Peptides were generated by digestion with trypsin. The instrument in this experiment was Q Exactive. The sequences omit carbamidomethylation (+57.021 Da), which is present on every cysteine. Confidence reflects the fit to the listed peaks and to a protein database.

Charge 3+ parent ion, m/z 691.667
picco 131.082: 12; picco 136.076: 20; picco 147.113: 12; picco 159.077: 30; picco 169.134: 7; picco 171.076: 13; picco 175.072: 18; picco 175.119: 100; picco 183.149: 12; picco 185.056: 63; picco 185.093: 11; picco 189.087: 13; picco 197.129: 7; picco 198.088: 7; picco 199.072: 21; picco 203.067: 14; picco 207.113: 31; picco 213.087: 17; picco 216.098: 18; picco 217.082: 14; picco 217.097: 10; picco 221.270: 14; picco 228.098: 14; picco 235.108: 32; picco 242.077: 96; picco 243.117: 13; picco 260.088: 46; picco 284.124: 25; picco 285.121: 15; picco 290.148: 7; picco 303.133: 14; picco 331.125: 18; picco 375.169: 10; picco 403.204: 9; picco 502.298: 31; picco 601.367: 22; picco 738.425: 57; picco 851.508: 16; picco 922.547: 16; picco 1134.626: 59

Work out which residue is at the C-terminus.
Arginine (R)

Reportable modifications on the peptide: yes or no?
Modifications to report: none.

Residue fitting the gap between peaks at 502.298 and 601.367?
The interval measures 99.069 and matches valine (V), residue mass 99.068.

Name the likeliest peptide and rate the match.
DSGASFSASEPDAIHVVLDR 99%

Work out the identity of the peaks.
131.08 is internal AS-CO, 159.08 is internal AS, 175.07 is a2, 175.12 is y1, 185.06 is b2-H2O, 185.09 is internal PD-CO, 189.09 is internal SE-CO, 198.09 is internal SGA-H2O, 199.07 is internal SE-H2O, 203.07 is b2, 207.11 is internal SF-CO, 213.09 is internal PD, 216.10 is internal SGA, 217.08 is internal SE, 217.10 is internal SF-H2O, 235.11 is internal SF, 242.08 is b3-H2O, 260.09 is b3, 284.12 is internal PDA, 290.15 is y2, 303.13 is a4, 331.13 is b4, 502.30 is y4, 601.37 is y5, 738.43 is y6, 851.51 is y7, 922.55 is y8, 1134.63 is y10

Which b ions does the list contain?
b2, b3 and b4.

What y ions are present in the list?
y1, y2, y4, y5, y6, y7, y8 and y10.

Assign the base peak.
m/z 175.119 = y1; the last residue (R), charge 1+.

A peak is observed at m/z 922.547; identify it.
The peak at m/z 922.547 is assigned to y8, which represents the last 8 residues (AIHVVLDR), charge 1+.